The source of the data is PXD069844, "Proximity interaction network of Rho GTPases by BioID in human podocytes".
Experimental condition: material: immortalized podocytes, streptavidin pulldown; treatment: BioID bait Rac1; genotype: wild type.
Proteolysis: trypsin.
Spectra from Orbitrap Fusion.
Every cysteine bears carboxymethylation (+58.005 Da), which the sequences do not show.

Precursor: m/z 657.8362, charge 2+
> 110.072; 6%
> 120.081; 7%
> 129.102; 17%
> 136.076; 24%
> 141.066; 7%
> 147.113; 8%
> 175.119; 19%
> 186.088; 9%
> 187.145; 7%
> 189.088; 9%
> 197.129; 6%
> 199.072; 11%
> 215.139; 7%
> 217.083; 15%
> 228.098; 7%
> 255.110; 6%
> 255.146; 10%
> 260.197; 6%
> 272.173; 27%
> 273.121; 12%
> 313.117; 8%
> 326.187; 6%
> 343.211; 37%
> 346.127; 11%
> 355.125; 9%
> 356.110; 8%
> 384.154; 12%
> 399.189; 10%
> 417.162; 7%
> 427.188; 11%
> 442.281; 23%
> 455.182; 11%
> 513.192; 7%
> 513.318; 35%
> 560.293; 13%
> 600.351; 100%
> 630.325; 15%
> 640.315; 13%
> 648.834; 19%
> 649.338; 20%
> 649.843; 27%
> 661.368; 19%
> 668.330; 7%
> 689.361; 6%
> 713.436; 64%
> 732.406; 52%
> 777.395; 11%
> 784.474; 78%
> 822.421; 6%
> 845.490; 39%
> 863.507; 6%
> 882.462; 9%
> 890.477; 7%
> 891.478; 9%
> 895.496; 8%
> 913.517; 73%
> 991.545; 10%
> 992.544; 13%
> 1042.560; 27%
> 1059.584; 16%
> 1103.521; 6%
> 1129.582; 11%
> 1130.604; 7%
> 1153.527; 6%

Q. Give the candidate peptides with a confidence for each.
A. GGASEEALSAVAPR, almost certain, 99%

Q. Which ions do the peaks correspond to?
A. 175.12 [y1]; 272.17 [y2]; 343.21 [y3]; 442.28 [y4]; 513.32 [y5]; 600.35 [y6]; 713.44 [y7]; 784.47 [y8]; 913.52 [y9]; 1042.56 [y10]; 186.09 [b3]; 273.12 [b4]; 255.15 [y2-NH3]; 326.19 [y3-NH3]; 255.11 [b4-H2O]; 384.15 [b5-H2O]; 648.83 [prec-H2O(2+)]; 189.09 [int SE-CO]; 199.07 [int SE-H2O]; 217.08 [int SE]; 346.13 [int SEE]; 417.16 [int ASEE]; 649.34 [prec-H2O(2+) iso1]; 649.84 [prec-H2O(2+) iso2]

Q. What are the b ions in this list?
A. b3 and b4.

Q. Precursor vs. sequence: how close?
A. Compared with the calculated m/z (657.8360), the error amounts to +0.2 ppm.